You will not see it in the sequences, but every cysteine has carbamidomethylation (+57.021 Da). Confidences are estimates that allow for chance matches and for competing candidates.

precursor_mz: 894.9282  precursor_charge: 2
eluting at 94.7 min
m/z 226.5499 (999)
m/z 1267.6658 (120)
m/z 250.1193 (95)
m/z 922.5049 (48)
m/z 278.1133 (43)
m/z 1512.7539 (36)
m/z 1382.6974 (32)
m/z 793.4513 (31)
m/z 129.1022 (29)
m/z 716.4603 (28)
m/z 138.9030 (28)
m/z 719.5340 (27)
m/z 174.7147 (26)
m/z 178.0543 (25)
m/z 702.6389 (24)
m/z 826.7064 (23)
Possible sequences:
  NYEDPTFEVVSSVFR | highly likely
Explained intensity: 23%
Bonds covered: 5 of 14
Precursor neutral mass: 1787.842 Da
Peaks accounted for:
- 250.1193: a2
- 278.1133: b2
- 793.4513: y7
- 922.5049: y8
- 1267.6658: y11
- 1382.6974: y12

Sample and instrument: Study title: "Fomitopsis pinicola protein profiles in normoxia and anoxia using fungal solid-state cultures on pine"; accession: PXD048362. Sample species: Fomitopsis pinicola. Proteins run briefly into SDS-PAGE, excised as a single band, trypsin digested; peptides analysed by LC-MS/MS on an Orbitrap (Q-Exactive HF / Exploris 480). Digestion enzyme: trypsin. These spectra were measured on Orbitrap Exploris 480.